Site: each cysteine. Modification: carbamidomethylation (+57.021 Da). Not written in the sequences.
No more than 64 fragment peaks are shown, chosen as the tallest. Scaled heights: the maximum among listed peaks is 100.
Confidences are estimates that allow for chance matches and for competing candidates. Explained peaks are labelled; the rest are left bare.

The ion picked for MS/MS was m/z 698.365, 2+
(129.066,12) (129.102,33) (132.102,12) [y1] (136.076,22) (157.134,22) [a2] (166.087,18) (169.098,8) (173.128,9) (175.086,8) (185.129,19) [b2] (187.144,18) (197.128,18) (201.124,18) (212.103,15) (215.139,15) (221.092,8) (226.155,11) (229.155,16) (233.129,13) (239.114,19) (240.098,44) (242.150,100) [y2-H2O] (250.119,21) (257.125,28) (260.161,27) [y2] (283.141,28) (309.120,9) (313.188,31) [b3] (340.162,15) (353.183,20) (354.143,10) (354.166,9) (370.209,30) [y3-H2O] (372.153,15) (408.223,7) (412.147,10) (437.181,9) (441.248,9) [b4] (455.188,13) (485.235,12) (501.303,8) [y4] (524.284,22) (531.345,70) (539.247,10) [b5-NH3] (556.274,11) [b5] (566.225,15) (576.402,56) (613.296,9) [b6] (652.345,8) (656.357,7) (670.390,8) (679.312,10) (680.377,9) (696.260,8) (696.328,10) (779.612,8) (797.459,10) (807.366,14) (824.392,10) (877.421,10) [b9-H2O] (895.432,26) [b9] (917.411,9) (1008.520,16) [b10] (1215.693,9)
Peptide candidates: {"ALQQDGPGQLQQL": "very high"}
Formula: C59H98N18O21; Theoretical neutral mass: 1394.7154 Da; Share of listed intensity explained: 30%; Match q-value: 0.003; Taxon: Caenorhabditis elegans; Neutral mass: 1394.715 Da; Specificity: one end was not made by the enzyme; Residues whose order the peaks leave open: A1-L2, P7-Q9

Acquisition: The sample material stems from Caenorhabditis elegans. Conditions of this sample: strain: syp-4::ha(ie29); gfp::cosa-1(meIs8); genotype: HA-tagged SYP-4, GFP-tagged COSA-1; material: meiotic nuclei from germline; time: young adult (48 hours after L1); medium: peptone-enriched nematode growth medium with E. coli OP50; treatment: bait: anti-HA antibody (SYP-4::HA); extract: anti-HA immunoprecipitation, in-gel digestion. Cleaved with chymotrypsin.